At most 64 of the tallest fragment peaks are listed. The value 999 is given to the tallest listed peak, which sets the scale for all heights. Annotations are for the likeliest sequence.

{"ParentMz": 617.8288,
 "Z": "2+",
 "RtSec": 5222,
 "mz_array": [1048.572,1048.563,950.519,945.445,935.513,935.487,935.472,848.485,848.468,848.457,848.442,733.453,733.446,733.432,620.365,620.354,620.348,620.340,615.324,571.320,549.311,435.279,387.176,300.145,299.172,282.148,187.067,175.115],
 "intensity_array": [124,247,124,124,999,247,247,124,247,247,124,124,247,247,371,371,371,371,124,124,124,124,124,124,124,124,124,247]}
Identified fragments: 620.354 = y5+, 733.432 = y6+, 848.468 = y7+, 935.487 = y8+, 282.148 = b3-H2O+, 299.172 = int LAN, 549.311 = y4+, 1048.572 = y9+
Shortlist:
#1 GELSDLANIFR [confident, 99%]
Calculated monoisotopic mass: 1233.6354 Da | Error: +6.2 ppm | Matched intensity: 25% | Bond coverage: 6 of 10 | Organism: Chlamydomonas reinhardtii | Precursor neutral mass: 1233.643 Da | Residues the ladder does not order: G1-E2, N8-R11

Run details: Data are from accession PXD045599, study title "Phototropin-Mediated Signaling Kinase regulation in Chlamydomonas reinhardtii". The material is from Chlamydomonas reinhardtii. Digest: trypsin. Instrument used: TripleTOF 5600.